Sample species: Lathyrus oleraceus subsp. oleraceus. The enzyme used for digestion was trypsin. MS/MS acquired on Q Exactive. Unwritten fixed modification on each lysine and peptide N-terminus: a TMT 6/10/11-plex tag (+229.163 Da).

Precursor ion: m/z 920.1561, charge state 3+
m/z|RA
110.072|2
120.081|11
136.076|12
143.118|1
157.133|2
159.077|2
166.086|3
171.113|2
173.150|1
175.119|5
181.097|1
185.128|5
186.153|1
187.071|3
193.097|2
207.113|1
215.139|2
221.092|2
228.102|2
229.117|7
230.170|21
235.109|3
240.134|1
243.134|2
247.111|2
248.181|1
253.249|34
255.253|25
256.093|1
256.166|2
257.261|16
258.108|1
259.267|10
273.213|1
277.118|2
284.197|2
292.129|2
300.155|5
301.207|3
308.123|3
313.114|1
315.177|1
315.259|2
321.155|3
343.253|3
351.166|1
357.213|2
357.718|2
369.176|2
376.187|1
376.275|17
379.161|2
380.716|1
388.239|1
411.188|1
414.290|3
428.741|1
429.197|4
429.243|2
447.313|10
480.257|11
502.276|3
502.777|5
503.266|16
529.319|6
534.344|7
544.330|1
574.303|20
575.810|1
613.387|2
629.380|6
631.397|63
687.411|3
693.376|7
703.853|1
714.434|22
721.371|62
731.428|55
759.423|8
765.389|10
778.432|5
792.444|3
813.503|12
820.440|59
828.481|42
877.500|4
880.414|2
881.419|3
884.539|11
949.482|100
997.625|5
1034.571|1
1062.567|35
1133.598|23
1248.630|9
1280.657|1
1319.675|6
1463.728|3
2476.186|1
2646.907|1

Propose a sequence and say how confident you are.
ASDAFVELADASGYALAVM(+15.99)PSAK
Estimated confidence: secure
Next best: none found

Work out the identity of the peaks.
y1 = 376.275, y2 = 447.313, y3 = 534.344, y4 = 631.397, y5 = 778.432, y6 = 877.500, b1 = 301.207, b2 = 388.239, b3 = 503.266, b4 = 574.303, b5 = 721.371, b6 = 820.440, b7 = 949.482, b8 = 1062.567, b9 = 1133.598, b10 = 1248.630, b11 = 1319.675, b13 = 1463.728, y4-H2O = 613.387, y5-CH4SO = 714.434, y5-H2O²⁺ = 380.716, y6-CH4SO = 813.503, y7-CH4SO = 884.539, y8-CH4SO = 997.625, a1 = 273.213, a5 = 693.376, a6 = 792.444, a8 = 1034.571, int. AV-CO = 143.118, int. LA-CO = 157.133, int. AS = 159.077, int. AV = 171.113, int. LA = 185.128, int. DA = 187.071, int. GY-CO = 193.097, int. YA-CO = 207.113, int. EL-CO = 215.139, int. GY = 221.092, int. VE = 229.117, int. YA = 235.109, int. EL = 243.134, int. VM(+15.99) = 247.111, int. ALA = 256.166, int. ADA = 258.108, int. LAV = 284.197, int. GYA = 292.129, int. LAD = 300.155, int. SGY = 308.123, int. FVE = 376.187, int. ASGY = 379.161, int. ELAD = 429.197, imm. F = 120.081, imm. Y = 136.076, cleaved tag = 230.170

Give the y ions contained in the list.
y1, y2, y3, y4, y5 and y6.

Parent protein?
Pyruvate decarboxylase 2 (PDC2, P51851, Pisum sativum), residues 67 to 89 (other genes whose proteins hold it: 2).

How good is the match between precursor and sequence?
The computed m/z is 920.1506; the error is therefore +5.9 ppm.

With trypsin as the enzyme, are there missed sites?
No.